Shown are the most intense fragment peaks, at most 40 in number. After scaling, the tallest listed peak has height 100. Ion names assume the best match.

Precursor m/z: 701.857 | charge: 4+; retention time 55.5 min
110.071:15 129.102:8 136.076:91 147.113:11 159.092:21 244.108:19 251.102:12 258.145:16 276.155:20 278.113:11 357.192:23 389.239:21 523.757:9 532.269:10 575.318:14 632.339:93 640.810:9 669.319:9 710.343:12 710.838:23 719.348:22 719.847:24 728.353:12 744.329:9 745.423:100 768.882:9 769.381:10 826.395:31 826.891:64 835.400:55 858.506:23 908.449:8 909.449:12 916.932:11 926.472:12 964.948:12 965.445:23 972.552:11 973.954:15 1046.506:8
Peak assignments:
| m/z | ion |
|---|---|
| 110.071 | imm. H |
| 129.102 | y1-18 |
| 136.076 | imm. Y |
| 147.113 | y1 |
| 159.092 | imm. W |
| 244.108 | GW internal |
| 258.145 | y2-18 |
| 276.155 | y2 |
| 278.113 | YN internal |
| 357.192 | LGW internal |
| 389.239 | y3 |
| 523.757 | b9-17(2+) |
| 532.269 | b9(2+) |
| 575.318 | y4 |
| 632.339 | y5 |
| 640.810 | b11-17(2+) |
| 669.319 | b12-17(2+) |
| 719.348 | b13-18(2+) |
| 719.847 | b13-17(2+) |
| 728.353 | b13(2+) |
| 745.423 | y6 |
| 768.882 | b14-18(2+) |
| 769.381 | b14-17(2+) |
| 826.395 | b15-18(2+) |
| 826.891 | b15-17(2+) |
| 835.400 | b15(2+) |
| 858.506 | y7 |
| 909.449 | b8-17 |
| 916.932 | b16(2+) |
| 926.472 | b8 |
| 964.948 | b17-18(2+) |
| 965.445 | b17-17(2+) |
| 972.552 | y8 |
| 973.954 | b17(2+) |
| 1046.506 | b9-17 |
Leading candidate: QEAHFSLIHYAGTVDYNILGWLEK
How sure: 99%
Other candidates: nothing close
Modifications: none; Chemical formula: C131H190N32O37; Share of listed intensity explained: 93%; Organism: Homo sapiens; Precursor neutral mass: 2803.399 Da; Order not fixed by the main ion series: Q1-I8, Y10-T13, V14-D15

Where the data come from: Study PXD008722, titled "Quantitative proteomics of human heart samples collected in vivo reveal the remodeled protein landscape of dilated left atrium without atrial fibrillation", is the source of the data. The sample is from Homo sapiens. The enzyme used for digestion was trypsin. For these measurements the instrument was Q Exactive and fragmentation was done by HCD.